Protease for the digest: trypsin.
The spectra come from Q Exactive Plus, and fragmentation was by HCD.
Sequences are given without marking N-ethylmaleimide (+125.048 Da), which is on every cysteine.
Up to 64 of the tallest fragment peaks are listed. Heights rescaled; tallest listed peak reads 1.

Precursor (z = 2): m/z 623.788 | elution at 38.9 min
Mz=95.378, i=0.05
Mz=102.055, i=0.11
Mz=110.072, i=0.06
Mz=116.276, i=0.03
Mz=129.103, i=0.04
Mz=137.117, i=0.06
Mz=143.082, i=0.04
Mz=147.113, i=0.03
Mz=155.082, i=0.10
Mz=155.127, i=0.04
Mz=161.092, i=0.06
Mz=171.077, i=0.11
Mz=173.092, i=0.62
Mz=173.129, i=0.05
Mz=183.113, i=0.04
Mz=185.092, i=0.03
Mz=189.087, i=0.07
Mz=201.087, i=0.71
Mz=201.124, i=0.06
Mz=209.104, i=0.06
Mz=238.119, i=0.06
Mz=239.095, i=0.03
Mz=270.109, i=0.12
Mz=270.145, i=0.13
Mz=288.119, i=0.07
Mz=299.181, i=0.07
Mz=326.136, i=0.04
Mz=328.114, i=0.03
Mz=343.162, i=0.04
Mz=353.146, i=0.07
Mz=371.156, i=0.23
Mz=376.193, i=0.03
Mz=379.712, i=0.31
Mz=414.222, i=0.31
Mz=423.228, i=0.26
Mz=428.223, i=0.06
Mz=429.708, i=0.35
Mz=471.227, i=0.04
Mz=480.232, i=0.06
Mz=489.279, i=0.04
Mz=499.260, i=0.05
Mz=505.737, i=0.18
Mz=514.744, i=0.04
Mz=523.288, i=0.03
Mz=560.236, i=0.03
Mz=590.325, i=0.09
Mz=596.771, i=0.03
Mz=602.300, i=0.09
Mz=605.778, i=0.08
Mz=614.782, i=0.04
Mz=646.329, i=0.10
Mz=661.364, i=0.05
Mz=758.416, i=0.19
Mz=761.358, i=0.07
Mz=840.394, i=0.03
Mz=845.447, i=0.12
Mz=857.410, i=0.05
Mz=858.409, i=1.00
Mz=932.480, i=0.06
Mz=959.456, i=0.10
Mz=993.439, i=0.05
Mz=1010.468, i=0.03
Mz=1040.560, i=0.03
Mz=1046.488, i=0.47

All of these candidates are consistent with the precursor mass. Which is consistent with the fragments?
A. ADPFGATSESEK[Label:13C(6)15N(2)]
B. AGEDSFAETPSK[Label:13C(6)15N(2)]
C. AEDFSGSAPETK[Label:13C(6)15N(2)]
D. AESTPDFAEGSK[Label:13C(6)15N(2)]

D - AESTPDFAEGSK[Label:13C(6)15N(2)]. Matched b and y fragment ions: 1 for A, 1 for B, 3 for C and 13 for D.

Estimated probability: 0.99
Marked peaks: y8 (858.409), b2 (201.087), a2 (173.092), y10 (1046.488), y8 2+ (429.708), b4-H2O (371.156), b3-H2O (270.109), internal ST-H2O (171.077), imm E (102.055), y9 (959.456), y6 (646.329), y7 (761.358), b3 (288.119), y3 (299.181), internal ST (189.087), y9 2+ (480.232), internal ST-CO (161.092), y1-H2O (137.117), y4 (428.223), y5 (499.260), y1 (155.127), y10-H2O 2+ (514.744), p-H2O 2+ (614.782), y9-H2O 2+ (471.227), y8-H2O (840.394), internal PDFAE (560.236)